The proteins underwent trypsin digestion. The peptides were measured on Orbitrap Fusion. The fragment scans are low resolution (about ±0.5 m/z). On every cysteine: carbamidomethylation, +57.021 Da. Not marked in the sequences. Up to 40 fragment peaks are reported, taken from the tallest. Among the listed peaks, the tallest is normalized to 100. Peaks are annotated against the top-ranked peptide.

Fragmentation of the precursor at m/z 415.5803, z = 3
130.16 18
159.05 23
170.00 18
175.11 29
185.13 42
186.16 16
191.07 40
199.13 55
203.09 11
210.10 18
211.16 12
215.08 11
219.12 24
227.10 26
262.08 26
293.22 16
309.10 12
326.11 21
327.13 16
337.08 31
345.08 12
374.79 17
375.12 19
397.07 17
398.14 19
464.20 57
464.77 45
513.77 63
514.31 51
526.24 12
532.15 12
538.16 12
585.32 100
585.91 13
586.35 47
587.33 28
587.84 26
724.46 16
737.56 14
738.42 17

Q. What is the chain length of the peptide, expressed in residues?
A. A total of 10 residues.

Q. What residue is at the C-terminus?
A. R (arginine).

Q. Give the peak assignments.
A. 175.11 = y1 +R | 262.08 = y2 +S | 375.12 = y3 +I | 585.32 = y5 +PL | 293.22 = y5++ | 464.20 = y7++ +WR | 513.77 = y8++ +V | 587.84 = y9++ +F | 219.12 = b2 +AF | 191.07 = a2 | 159.05 = imm W

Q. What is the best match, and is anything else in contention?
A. AFVWRPLISR
Chance of being right: 99%